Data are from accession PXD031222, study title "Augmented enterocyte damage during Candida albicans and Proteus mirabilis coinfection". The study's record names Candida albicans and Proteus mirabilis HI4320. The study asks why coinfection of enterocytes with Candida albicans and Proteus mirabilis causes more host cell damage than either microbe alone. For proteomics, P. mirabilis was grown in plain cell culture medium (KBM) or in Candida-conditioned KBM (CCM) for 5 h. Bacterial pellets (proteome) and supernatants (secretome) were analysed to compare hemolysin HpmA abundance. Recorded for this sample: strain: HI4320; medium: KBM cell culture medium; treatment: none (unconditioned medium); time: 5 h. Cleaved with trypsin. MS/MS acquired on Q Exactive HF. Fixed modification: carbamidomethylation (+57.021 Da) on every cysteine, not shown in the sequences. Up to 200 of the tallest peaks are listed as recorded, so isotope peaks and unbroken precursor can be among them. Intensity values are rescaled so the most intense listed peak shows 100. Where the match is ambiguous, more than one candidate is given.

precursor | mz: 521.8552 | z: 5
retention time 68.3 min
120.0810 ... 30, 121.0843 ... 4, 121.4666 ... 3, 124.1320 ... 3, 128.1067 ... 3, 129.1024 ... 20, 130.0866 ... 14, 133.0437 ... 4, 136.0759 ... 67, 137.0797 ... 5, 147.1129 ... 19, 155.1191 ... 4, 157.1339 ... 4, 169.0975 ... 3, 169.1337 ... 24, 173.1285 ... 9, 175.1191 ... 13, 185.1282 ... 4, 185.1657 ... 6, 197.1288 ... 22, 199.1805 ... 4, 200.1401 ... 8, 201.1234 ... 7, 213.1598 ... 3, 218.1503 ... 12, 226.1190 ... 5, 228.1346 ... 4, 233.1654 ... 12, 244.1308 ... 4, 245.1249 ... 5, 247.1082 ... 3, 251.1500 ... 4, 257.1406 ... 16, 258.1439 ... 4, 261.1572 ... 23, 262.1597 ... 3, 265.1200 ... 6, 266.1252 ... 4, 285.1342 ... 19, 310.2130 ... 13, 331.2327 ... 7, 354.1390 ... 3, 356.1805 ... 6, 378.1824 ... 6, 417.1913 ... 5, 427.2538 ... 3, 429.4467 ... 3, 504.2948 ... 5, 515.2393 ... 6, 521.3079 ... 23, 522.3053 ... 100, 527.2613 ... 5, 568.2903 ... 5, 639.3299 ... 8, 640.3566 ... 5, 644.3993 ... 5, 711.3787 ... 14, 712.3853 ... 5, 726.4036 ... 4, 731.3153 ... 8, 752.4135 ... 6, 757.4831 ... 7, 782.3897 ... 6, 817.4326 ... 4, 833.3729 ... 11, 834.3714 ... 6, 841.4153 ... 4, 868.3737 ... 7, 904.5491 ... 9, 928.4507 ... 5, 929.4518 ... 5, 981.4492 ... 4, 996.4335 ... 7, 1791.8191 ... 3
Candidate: HVHQMAEYYGVPVILHTDHCAK, 0.90
Chemical formula: C116H173N33O32S2 | Cleavages seen: 9 of 21 | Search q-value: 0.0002 | Protein match: Fructose-bisphosphate aldolase (fbaA, B4EUH9) | Species: Proteus mirabilis | Cleavage: one end was not made by the enzyme | Order not fixed by the main ion series: H1-E7, Y9-I14, T17-D18
Fragment assignments: 147.1129 -> y1; 218.1503 -> y2; 378.1824 -> y3; 515.2393 -> y4; 731.3153 -> y6; 868.3737 -> y7; 981.4492 -> y8; 833.3729 -> b7; 417.1913 -> b7++; 996.4335 -> b8; 129.1024 -> y1-H2O; 130.0866 -> y1-NH3; 200.1401 -> y2-H2O; 201.1234 -> y2-NH3; 356.1805 -> b3-H2O; 929.4518 -> b16-NH3++; 310.2130 -> internal-PVI; 354.1390 -> internal-HTD; 133.0437 -> Imm-C(cam); 136.0759 -> Imm-Y; 137.0797 -> Imm-Y M+1; 834.3714 -> b7 M+1